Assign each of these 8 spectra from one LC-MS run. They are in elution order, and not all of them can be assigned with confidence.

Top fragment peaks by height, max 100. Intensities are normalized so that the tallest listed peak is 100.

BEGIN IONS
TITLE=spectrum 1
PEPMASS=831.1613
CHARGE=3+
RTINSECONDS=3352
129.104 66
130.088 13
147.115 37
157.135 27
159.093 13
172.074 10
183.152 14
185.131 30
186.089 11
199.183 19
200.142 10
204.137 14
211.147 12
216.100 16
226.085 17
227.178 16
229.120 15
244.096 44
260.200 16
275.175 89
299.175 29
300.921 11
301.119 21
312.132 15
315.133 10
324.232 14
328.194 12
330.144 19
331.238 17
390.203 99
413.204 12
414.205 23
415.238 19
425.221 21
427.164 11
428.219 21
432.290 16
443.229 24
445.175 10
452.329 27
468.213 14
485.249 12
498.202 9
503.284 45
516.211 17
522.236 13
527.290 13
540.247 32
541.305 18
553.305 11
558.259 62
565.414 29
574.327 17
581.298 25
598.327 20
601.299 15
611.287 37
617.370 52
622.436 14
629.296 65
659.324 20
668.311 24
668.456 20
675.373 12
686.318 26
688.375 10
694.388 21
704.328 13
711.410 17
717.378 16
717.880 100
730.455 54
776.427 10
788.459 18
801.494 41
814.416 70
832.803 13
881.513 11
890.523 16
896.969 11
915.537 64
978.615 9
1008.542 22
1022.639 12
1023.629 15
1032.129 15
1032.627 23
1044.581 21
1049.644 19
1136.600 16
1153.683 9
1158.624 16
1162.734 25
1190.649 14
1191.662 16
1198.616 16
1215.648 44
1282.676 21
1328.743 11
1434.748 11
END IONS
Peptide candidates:
#1 LANEGLIKPILLGNENAINATAIK via the M+1 peak 0.99
PTMs: none | Share of listed intensity explained: 38% | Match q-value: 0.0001 | From protein: Phosphate acetyltransferase (pta, A0A9Q3XW24) | Protein positions: 36-59 | Taxon: Leuconostoc gasicomitatum
Marked peaks:
- y1-H2O, 129.104
- y9, 915.537
- y7, 730.455
- y6, 617.370
- y12, 1215.648
- y8, 801.494
- y1, 147.115
- b2, 185.131
- b3, 299.175
- a2, 157.135
- internal LIKP, 452.329
- b6-NH3, 581.298
- b11, 1162.734
- internal NEGL, 414.205
- b10-NH3, 1032.627
- y10, 1044.581
- b4, 428.219
- internal NEG, 301.119
- b7-NH3, 694.388
- b6, 598.327
- b10, 1049.644
- y3, 331.238
- b7, 711.410
- y4, 432.290
- y17²⁺, 890.523
- y12-NH3, 1198.616
- y11, 1158.624
- y2, 260.200
- y20²⁺, 1032.129
- internal PIL, 324.232
- b5-NH3, 468.213
- y1-NH3, 130.088
- y13, 1328.743
- internal ANE, 315.133
- y22²⁺, 1153.683

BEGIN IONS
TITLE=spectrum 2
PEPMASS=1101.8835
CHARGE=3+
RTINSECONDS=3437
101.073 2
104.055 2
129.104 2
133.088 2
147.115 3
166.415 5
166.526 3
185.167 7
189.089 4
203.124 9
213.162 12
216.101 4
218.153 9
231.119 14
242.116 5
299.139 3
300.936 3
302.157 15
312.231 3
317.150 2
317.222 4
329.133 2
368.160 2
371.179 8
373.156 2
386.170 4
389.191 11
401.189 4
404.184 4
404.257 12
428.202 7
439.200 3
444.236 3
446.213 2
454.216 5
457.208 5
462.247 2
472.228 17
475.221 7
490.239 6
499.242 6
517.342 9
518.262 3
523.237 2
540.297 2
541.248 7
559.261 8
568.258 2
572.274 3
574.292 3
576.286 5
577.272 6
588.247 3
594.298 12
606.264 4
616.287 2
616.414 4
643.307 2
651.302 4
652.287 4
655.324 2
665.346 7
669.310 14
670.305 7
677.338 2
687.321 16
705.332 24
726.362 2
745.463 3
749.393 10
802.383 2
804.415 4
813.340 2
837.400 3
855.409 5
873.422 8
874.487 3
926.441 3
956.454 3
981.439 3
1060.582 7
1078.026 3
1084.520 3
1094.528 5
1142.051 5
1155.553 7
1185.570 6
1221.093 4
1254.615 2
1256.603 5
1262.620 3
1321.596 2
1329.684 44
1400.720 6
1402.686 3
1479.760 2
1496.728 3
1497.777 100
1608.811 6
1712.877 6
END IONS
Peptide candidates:
#1 VIVSTYQAASGAGQTAWDELVAQTEAHNAGEK via the M+1 peak 0.90
PTMs: none | Share of listed intensity explained: 14% | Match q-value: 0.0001
Marked peaks:
- b2, 213.162
- a2, 185.167
- y11, 1155.553
- y8²⁺, 428.202
- y23²⁺, 1185.570
- y8, 855.409
- y22²⁺, 1142.051
- y25²⁺, 1256.603
- y24²⁺, 1221.093
- b3, 312.231
- y17-NH3²⁺, 926.441
- y1, 147.115
- y10, 1084.520
- y14, 1496.728
- y9, 956.454
- y8-H2O, 837.400
- y20²⁺, 1078.026
- y5, 518.262
- y12, 1254.615
- imm. Q, 101.073
- y6, 655.324
- y7, 726.362
- y1-H2O, 129.104

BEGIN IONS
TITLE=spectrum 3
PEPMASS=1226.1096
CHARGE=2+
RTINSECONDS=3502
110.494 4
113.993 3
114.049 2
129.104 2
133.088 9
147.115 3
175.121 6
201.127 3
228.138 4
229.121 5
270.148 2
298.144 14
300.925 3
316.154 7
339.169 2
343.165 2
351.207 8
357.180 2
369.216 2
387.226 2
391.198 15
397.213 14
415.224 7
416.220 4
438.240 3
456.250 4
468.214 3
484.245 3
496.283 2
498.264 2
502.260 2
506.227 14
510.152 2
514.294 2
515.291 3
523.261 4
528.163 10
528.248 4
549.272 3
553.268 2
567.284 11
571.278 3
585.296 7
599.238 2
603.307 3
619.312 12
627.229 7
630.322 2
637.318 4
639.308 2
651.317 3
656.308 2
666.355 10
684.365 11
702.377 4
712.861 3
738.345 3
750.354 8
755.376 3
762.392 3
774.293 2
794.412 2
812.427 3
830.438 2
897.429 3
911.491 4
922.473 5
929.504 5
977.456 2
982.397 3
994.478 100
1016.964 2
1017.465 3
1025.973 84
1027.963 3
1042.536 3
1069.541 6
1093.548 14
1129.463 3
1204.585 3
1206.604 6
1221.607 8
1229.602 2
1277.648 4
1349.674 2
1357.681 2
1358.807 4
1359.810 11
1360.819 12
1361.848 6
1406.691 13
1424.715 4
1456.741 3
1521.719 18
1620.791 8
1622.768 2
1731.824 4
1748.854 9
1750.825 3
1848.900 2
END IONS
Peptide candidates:
#1 DLSVSTVQVDGQQVPFMLDSER via the M+1 peak 0.99
PTMs: none | Share of listed intensity explained: 52% | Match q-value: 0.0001
Marked peaks:
- y8, 994.478
- y13, 1521.719
- y3, 391.198
- y9, 1093.548
- y4, 506.227
- b4-H2O, 397.213
- b3-H2O, 298.144
- y12, 1406.691
- y5, 619.312
- b7-H2O, 684.365
- y15, 1748.854
- y10, 1221.607
- y14, 1620.791
- y6, 750.354
- b6-H2O, 585.296
- b4, 415.224
- b3, 316.154
- y1, 175.121
- b9, 929.504
- b2, 229.121
- internal STVQ, 416.220
- internal VQ, 228.138
- b9-H2O, 911.491
- y15-NH3, 1731.824
- b7, 702.377
- b8-H2O, 812.427
- a2, 201.127
- b14, 1456.741
- b5-H2O, 484.245
- y7, 897.429
- b6, 603.307
- y10-NH3, 1204.585
- y11, 1349.674
- b8, 830.438
- b13, 1357.681
- b5, 502.260
- internal QVD, 343.165
- a4, 387.226
- y8-NH3, 977.456

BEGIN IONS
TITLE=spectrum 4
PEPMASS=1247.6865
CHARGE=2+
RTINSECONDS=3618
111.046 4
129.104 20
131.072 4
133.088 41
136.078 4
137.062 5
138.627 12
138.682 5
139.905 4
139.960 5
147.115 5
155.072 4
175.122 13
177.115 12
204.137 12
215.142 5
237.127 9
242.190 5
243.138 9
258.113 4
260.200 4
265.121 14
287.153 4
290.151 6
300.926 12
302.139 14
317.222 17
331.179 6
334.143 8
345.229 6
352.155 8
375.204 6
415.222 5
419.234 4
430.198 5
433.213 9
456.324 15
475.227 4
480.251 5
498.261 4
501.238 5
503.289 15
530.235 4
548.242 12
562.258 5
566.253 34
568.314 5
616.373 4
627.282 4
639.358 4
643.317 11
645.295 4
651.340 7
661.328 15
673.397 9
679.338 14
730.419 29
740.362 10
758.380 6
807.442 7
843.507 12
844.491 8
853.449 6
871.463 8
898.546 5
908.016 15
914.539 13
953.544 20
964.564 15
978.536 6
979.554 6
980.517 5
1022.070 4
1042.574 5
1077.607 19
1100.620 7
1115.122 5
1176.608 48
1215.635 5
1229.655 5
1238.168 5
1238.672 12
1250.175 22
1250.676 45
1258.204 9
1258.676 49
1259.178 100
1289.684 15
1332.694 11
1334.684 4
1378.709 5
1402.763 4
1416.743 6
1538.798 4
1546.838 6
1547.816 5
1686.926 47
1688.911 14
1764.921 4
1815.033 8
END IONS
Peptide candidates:
#1 TYSVDIKPNEVAVYALGGLGEIGK via the M+1 peak 0.99
PTMs: none | Share of listed intensity explained: 38% | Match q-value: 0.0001
Marked peaks:
- y17, 1686.926
- b5, 566.253
- y8, 730.419
- y1-H2O, 129.104
- y11, 1077.607
- y3, 317.222
- y19²⁺, 964.564
- y5, 503.289
- y18²⁺, 908.016
- b6-H2O, 661.328
- b2, 265.121
- b6, 679.338
- internal SVD, 302.139
- y10, 914.539
- y9, 843.507
- precursor-NH3²⁺, 1238.672
- b5-H2O, 548.242
- y2, 204.137
- y7, 673.397
- b4-H2O, 433.213
- a2, 237.127
- b3-H2O, 334.143
- b3, 352.155
- y18, 1815.033
- a6, 651.340
- b7, 807.442
- b13, 1416.743
- y22²⁺, 1115.122
- internal SVDI, 415.222
- y1, 147.115
- precursor-H2O²⁺, 1238.168
- y20²⁺, 1022.070
- imm. Y, 136.078
- y6, 616.373

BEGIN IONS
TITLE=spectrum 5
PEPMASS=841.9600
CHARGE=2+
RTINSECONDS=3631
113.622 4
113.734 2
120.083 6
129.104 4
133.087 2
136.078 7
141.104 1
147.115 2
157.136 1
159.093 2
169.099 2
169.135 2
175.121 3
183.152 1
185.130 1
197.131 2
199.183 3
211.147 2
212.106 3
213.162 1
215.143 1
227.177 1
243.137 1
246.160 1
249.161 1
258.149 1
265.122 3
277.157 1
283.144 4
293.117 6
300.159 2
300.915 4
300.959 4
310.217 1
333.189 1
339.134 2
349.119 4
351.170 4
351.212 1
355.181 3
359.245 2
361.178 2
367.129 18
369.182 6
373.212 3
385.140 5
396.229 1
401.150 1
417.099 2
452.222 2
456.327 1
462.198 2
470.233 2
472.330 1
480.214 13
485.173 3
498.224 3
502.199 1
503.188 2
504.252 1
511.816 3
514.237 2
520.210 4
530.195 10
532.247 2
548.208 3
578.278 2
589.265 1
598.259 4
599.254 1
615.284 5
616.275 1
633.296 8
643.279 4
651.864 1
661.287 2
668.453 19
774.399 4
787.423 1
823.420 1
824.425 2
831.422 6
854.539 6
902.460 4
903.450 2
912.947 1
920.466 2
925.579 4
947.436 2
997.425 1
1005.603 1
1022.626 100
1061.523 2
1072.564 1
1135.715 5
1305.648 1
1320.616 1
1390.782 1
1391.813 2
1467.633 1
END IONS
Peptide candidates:
#1 YEDGT(-h2o)IPAWPVIIAR 0.45
#2 YED(-h2o)GTIPAWPVIIAR 0.45
These differ only in where the modification sits.
Marked peaks, taking the likeliest candidate:
- y9, 1022.626
- y6, 668.453
- b5-H2O, 530.195
- a6, 633.296
- imm. Y, 136.078
- b2, 293.117
- y7, 854.539
- internal DGT(-h2o)I, 369.182
- internal EDGT(-h2o), 385.140
- y10, 1135.715
- y8, 925.579
- a5, 520.210
- b6-H2O, 643.279
- a2, 265.122
- y1, 175.121
- internal PAW, 355.181
- y9²⁺, 511.816
- internal II-CO, 199.183
- b5, 548.208
- y3, 359.245
- imm. W, 159.093
- internal T(-h2o)I, 197.131
- b6, 661.287
- internal IP, 211.147
- internal T(-h2o)I-CO, 169.135
- internal PA, 169.099
- y9-NH3, 1005.603
- internal II, 227.177
- y2, 246.160
- internal IA, 185.130
- internal IP-CO, 183.152
- internal PVI, 310.217
- y4, 472.330
- internal PA-CO, 141.104
- internal IA-CO, 157.136
- internal VI, 213.162

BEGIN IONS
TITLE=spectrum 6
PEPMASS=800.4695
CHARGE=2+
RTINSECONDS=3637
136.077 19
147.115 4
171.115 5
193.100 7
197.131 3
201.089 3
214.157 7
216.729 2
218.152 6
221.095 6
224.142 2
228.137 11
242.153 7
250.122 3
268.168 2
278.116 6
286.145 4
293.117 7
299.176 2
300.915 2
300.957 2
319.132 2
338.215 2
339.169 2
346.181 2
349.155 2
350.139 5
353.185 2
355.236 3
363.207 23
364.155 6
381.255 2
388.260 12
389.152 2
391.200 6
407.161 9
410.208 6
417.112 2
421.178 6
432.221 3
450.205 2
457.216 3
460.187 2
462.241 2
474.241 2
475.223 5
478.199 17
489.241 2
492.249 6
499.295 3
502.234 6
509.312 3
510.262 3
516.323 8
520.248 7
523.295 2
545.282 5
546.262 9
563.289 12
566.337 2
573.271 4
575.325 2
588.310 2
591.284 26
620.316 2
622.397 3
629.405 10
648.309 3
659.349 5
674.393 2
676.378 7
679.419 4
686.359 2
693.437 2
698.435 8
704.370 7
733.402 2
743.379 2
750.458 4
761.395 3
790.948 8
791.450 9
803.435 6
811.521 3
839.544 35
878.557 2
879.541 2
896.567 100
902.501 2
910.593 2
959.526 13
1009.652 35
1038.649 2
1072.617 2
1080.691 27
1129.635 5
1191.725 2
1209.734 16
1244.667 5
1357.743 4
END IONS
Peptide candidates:
#1 LGGYEAIGPILQGLAK 0.99
PTMs: none | Share of listed intensity explained: 72% | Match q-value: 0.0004
Marked peaks:
- y9, 896.567
- y10, 1009.652
- y8, 839.544
- y11, 1080.691
- b6, 591.284
- a4, 363.207
- imm. Y, 136.077
- y12, 1209.734
- a6, 563.289
- y4, 388.260
- b3, 228.137
- y6, 629.405
- internal GGYE, 407.161
- y5, 516.323
- b7, 704.370
- internal GY-CO, 193.100
- b5, 520.248
- internal LQ, 242.153
- internal YE, 293.117
- a7, 676.378
- internal LQ-CO, 214.157
- internal YEA, 364.155
- internal GGY, 278.116
- internal GY, 221.095
- a5, 492.249
- y2, 218.152
- b4, 391.200
- b5-H2O, 502.234
- internal GYEA, 421.178
- internal GYE, 350.139
- b2, 171.115
- b6-H2O, 573.271
- y1, 147.115
- internal ILQ, 355.236
- b8, 761.395
- internal EA, 201.089
- internal PILQGL, 622.397
- internal PILQG, 509.312
- y5-NH3, 499.295
- a8, 733.402
- internal LQG, 299.176
- y12-H2O, 1191.725
- y9-NH3, 879.541
- internal IGPI, 381.255
- b8-H2O, 743.379
- internal IGP, 268.168
- b7-H2O, 686.359

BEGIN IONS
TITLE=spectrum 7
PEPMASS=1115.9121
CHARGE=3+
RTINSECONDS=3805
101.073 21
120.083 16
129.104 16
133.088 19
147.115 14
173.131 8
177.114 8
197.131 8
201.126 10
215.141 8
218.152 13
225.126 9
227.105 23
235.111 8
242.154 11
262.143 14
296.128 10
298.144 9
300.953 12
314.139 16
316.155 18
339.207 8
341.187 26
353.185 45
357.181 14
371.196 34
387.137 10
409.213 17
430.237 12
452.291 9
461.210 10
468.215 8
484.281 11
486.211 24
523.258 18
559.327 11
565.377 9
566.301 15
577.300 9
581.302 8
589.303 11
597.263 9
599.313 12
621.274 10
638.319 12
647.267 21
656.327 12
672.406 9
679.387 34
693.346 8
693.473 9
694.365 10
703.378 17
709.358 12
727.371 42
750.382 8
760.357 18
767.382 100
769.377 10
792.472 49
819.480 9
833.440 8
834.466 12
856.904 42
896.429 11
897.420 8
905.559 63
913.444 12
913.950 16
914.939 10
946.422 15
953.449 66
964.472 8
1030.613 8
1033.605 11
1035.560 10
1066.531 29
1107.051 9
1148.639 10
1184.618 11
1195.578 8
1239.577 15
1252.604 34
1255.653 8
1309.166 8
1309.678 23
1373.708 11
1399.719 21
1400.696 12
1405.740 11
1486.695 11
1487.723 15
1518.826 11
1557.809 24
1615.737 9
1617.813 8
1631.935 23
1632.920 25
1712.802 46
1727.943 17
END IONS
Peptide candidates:
#1 ELQLDGAPDKPGALILPESFGEIGEPFNFDK via the M+2 peak 0.99
PTMs: none | Share of listed intensity explained: 58% | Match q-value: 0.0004
Marked peaks:
- y6, 767.382
- y8, 953.449
- y15, 1712.802
- b3-H2O, 353.185
- y15²⁺, 856.904
- b7, 727.371
- b3, 371.196
- y11, 1252.604
- y9, 1066.531
- internal PDK, 341.187
- internal PE, 227.105
- y24²⁺+i, 1309.678
- b16, 1631.935
- imm. Q, 101.073
- y4, 523.258
- b14²⁺, 703.378
- y3, 409.213
- internal PES, 314.139
- y1-H2O, 129.104
- imm. F, 120.083
- y16²⁺+i, 913.950
- internal PDKPGA, 566.301
- internal QLD, 357.181
- y1, 147.115
- y2, 262.143
- b7-H2O, 709.358
- y16²⁺, 913.444
- b6-H2O, 638.319
- b6, 656.327
- b5, 599.313
- y13, 1486.695
- y7, 896.429
- internal LQ, 242.154
- b14, 1405.740
- b15, 1518.826
- b4, 484.281
- internal PES-H2O, 296.128
- internal PESF, 461.210
- internal PFNFD, 621.274
- b14-H2O²⁺, 694.365
- internal PGALIL, 565.377
- b2-H2O, 225.126
- internal PGALI, 452.291
- y14, 1615.737
- y10, 1195.578
- b5-H2O, 581.302
- internal SF, 235.111
- y24²⁺, 1309.166
- internal PGAL, 339.207
- a2, 215.141

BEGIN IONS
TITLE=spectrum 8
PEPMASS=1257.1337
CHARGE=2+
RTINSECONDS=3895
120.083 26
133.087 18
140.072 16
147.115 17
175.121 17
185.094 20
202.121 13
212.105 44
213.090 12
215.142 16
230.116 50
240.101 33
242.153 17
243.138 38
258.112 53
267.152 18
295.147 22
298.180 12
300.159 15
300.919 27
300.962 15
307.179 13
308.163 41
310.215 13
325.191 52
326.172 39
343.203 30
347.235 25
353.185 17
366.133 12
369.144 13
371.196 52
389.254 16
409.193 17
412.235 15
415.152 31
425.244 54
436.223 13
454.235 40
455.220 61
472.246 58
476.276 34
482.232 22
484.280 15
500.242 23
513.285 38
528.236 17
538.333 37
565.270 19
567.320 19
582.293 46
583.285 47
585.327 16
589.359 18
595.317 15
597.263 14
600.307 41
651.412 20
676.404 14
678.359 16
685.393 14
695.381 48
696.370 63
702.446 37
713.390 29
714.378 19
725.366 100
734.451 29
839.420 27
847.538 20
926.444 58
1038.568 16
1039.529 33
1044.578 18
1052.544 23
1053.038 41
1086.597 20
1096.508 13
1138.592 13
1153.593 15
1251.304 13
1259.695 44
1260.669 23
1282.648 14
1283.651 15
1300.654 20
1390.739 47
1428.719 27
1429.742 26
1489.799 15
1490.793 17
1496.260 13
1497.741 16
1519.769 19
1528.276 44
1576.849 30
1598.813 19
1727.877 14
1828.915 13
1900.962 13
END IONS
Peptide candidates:
#1 FFNPSDDLSVMSQENVLIESLK via the M+1 peak 0.90
PTMs: none | Share of listed intensity explained: 17% | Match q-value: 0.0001
Marked peaks:
- y12, 1390.739
- y11, 1259.695
- y19²⁺+i, 1053.038
- y6, 702.446
- y4, 476.276
- y14, 1576.849
- imm. F, 120.083
- y3, 347.235
- y19²⁺, 1052.544
- b2, 295.147
- a2, 267.152
- y5, 589.359
- y9, 1044.578
- y1, 147.115
- y13+i, 1490.793
- b3, 409.193
- y13, 1489.799

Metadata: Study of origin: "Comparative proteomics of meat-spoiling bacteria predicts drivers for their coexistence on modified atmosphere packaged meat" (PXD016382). Sample details: material: bacterial cells; medium: meat simulation medium; time: exponential growth phase. The proteins were cleaved with trypsin. Run on Q Exactive HF-X, fragmented with HCD.